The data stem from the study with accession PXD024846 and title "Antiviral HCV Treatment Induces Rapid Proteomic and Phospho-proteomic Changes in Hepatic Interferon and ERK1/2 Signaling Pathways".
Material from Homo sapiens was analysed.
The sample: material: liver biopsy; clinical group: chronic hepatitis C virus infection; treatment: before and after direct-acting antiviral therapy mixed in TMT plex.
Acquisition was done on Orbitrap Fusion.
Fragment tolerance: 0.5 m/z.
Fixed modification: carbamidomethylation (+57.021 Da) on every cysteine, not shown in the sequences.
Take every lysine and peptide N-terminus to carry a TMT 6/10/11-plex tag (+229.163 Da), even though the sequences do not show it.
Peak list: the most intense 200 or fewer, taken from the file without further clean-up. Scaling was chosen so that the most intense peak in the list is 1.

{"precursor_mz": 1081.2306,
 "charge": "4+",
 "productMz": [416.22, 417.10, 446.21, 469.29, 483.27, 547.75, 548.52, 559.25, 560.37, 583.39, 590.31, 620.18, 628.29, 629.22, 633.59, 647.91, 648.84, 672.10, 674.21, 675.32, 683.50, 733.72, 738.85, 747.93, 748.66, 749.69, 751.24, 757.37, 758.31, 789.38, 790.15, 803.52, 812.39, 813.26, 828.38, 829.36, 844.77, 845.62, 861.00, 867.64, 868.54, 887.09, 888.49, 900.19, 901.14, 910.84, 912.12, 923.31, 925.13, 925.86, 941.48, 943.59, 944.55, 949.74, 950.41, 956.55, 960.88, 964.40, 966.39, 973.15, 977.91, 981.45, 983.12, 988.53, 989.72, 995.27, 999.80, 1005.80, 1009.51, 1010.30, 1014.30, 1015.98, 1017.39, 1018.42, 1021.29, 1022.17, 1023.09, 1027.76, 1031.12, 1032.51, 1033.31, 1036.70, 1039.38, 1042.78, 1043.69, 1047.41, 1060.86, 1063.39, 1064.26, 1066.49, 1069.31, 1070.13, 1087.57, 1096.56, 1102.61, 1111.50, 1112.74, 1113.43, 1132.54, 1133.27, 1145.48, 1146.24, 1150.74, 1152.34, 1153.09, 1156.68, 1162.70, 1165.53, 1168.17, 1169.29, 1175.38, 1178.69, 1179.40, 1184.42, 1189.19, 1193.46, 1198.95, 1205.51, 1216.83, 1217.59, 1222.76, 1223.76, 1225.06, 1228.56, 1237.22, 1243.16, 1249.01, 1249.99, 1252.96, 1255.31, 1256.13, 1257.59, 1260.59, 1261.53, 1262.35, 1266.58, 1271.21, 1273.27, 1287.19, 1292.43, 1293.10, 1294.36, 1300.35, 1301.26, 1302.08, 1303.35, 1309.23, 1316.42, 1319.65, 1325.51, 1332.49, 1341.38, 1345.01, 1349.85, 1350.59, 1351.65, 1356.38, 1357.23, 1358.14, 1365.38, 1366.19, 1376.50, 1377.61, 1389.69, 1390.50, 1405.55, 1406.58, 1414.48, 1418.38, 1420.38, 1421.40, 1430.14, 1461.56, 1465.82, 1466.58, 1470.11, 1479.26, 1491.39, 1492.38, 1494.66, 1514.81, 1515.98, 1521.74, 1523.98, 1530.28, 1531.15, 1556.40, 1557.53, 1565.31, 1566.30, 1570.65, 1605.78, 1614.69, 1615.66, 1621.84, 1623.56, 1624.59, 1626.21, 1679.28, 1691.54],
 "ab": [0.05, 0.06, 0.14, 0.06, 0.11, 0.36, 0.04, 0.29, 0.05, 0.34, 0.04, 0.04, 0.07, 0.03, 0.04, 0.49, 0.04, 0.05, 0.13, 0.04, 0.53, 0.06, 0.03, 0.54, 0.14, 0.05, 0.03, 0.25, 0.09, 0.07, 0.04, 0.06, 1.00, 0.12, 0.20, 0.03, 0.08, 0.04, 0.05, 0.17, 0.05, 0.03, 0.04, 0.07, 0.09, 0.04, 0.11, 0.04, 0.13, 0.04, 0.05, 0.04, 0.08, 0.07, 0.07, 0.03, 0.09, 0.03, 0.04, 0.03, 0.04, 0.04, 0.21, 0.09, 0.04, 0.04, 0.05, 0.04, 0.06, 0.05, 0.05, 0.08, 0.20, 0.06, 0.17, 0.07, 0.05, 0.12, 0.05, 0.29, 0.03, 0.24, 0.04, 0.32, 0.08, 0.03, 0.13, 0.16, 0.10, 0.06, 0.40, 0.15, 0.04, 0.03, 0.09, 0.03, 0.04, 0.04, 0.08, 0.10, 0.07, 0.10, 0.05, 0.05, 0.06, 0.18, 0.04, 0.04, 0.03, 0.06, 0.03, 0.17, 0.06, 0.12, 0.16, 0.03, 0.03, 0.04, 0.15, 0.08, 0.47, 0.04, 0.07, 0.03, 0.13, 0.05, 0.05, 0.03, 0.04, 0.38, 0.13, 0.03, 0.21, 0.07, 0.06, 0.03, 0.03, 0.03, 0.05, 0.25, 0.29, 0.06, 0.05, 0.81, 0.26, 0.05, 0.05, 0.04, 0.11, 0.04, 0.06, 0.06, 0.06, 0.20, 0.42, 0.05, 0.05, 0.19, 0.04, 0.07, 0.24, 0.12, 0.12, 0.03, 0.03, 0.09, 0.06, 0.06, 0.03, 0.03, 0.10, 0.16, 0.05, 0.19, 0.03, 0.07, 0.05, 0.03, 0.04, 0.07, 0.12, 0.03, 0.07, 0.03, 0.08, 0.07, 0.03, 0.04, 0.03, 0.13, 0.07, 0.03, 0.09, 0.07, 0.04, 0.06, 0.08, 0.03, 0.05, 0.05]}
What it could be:
1. ADVLEAHEAEAEEPEAGKS[Phospho]EAEDDEDEVDDLPSSR | 99%
Theoretical neutral mass: 4320.8960 Da | Mass error: -0.6 ppm | Matched intensity: 41% | Bond coverage: 23 of 34 | From protein: Kinase suppressor of Ras 1 (KSR1, Q8IVT5) | Protein positions: 551-585 | Protein's organism: Homo sapiens | Neutral mass: 4320.893 Da
Explained peaks:
| m/z | ion |
|---|---|
| 446.21 | y4 |
| 559.25 | y5 |
| 674.21 | y6 |
| 789.38 | y7 |
| 1017.39 | y9 |
| 1132.54 | y10 |
| 1376.50 | y12 |
| 1691.54 | y15 |
| 1237.22 | y20²⁺ |
| 1514.81 | y25²⁺ |
| 1614.69 | y27²⁺ |
| 416.22 | b2 |
| 628.29 | b4 |
| 757.37 | b5 |
| 828.38 | b6 |
| 483.27 | b7²⁺ |
| 547.75 | b8²⁺ |
| 583.39 | b9²⁺ |
| 647.91 | b10²⁺ |
| 683.50 | b11²⁺ |
| 1494.66 | b12 |
| 747.93 | b12²⁺ |
| 812.39 | b13²⁺ |
| 960.88 | b16²⁺ |
| 944.55 | b22³⁺ |
| 1021.29 | b24³⁺ |
| 1102.61 | b26³⁺ |
| 1178.69 | b28³⁺ |
| 1255.31 | b30³⁺ |
| 1430.14 | y24-H3PO4²⁺ |
| 1465.82 | y25-H3PO4²⁺ |
| 1530.28 | y26-H3PO4²⁺ |
| 1222.76 | b30-H3PO4³⁺ |
| 1301.26 | y22-H3PO4²⁺ or y21²⁺ |
| 560.37 | y5 M+1 |
| 629.22 | b4 M+1 |
| 675.32 | y6 M+1 |
| 758.31 | b5 M+1 |
| 829.36 | b6 M+1 |
| 1018.42 | y9 M+1 |
| 1377.61 | y12 M+1 |